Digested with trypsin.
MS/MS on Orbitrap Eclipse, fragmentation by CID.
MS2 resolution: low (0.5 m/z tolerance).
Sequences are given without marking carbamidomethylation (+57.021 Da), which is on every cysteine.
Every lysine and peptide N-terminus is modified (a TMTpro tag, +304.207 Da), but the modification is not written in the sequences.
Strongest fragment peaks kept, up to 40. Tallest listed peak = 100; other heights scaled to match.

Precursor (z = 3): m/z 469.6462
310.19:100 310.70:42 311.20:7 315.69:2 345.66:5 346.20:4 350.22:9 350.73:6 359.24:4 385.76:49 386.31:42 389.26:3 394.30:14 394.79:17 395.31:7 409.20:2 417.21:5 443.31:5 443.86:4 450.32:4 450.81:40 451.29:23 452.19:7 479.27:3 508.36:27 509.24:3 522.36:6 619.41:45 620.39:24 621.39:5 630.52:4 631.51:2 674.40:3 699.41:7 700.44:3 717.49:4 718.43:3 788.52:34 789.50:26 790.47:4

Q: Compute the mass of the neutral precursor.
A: M = (m/z − 1.00728) × 3 = 1405.917 Da.

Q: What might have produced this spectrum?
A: VLISAPAK
Confidence: 0.99
Other contenders: none

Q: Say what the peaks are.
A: y3++ (310.19); b5-H2O++ (385.76); y3+ (619.41); b5+ (788.52); y3+ iso1 (620.39); y1+ (451.29); b5++ (394.79); b4-H2O++ (350.22); y1+ iso1 (452.19); y2+ (522.36); b6++ (443.31); b4+ (717.49); b3+ (630.52); y5++ (389.26)

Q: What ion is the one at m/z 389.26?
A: m/z 389.26 = y5++; the last 5 residues (SAPAK), charge 2+.

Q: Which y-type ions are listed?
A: y1, y2, y3 and y5.